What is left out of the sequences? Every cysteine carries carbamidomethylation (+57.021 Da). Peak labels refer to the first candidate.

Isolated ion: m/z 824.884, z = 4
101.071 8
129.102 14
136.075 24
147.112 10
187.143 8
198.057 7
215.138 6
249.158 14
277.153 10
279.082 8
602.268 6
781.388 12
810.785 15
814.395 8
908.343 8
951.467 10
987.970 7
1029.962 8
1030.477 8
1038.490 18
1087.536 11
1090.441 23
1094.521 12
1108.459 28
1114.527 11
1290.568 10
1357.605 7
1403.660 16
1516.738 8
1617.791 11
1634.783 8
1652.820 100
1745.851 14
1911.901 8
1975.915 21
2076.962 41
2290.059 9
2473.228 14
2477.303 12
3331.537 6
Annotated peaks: y1 +K at 147.112 | y10(2+) at 602.268 | y11 +S at 1290.568 | y12 +L at 1403.660 | y13 +I at 1516.738 | y14 +T at 1617.791 | y16 +GA at 1745.851 | y18(2+) +ND at 987.970 | y19(2+) +T at 1038.490 | b2 +M[+15.9949]M at 279.082 | b8 at 908.343 | b10 +VT at 1108.459 | y1-H2O at 129.102 | y19-NH3(2+) at 1029.962 | b10-H2O at 1090.441 | imm(Q) at 101.071
Best match: M[+15.9949]MVDKDGDVTITNDGATILSMM[+15.9949]DVDHQIAK
Estimated confidence: less likely
Other possibilities: MM[+15.9949]VDKDGDVTITNDGATILSMM[+15.9949]DVDHQIAK [less likely]; M[+15.9949]MVDKDGDVTITNDGATILSM[+15.9949]MDVDHQIAK [less likely]; MM[+15.9949]VDKDGDVTITNDGATILSM[+15.9949]MDVDHQIAK [less likely]
Positional isomers that this scan does not fully resolve.
Taxon: Mus musculus

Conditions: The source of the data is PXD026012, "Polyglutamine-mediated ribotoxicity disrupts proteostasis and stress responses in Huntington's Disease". The study's record names Homo sapiens and Mus musculus. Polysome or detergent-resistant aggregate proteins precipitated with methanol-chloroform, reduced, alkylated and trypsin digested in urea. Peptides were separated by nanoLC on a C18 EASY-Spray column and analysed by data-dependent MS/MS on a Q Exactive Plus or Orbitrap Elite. The proteins underwent trypsin digestion. Where isotope peaks gave a fragment's charge, it was converted to its singly charged m/z.